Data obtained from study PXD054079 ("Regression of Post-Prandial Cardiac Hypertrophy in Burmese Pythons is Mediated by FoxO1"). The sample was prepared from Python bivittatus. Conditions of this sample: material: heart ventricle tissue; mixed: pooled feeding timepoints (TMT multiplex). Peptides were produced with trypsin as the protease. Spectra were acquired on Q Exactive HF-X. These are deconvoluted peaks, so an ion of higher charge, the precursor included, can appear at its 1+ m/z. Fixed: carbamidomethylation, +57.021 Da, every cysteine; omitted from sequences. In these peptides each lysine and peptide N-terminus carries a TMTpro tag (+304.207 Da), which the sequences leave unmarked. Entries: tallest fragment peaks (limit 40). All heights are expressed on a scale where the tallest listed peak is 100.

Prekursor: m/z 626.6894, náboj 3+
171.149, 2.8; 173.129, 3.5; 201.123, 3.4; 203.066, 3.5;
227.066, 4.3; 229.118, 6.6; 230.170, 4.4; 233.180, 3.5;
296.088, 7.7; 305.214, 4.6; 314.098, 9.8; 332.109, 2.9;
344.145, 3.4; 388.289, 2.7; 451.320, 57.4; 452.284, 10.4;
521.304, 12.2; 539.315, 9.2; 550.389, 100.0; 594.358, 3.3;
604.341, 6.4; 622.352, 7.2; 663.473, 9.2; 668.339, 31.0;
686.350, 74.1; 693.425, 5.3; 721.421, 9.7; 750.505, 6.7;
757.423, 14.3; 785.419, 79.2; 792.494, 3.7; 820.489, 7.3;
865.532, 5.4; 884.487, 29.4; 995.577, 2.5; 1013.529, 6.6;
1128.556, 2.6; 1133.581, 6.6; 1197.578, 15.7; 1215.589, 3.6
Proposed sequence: FSM[Oxidation]VVEDSIVK
P(correct): 0.99
Chemical formula: C72[13C]14H142N14[15N]4O25S
Calculated monoisotopic mass: 1877.0465 Da
Precursor mass error: -0.1 ppm
Cleavages seen: 10 of 10
Measured neutral mass: 1877.046 Da
What each peak is: y2 = 550.389, b4 = 785.419, b3 = 686.350, y1 = 451.320, b3-H2O = 668.339, b5 = 884.487, b8-H2O = 1197.578, a4 = 757.423, b2-H2O = 521.304, b1 = 452.284, internal-EDS-H2O = 314.098, b4-CH4SO = 721.421, b2 = 539.315, y3 = 663.473, b5-CH4SO = 820.489, b3-CH4SO = 622.352, y4 = 750.505, internal-VE = 229.118, b6 = 1013.529, y5 = 865.532, cleaved tag = 305.214, b8 = 1215.589, internal-DS = 203.066, internal-SI-CO = 173.129, internal-SI = 201.123, internal-VED = 344.145, internal-EDS = 332.109, b7 = 1128.556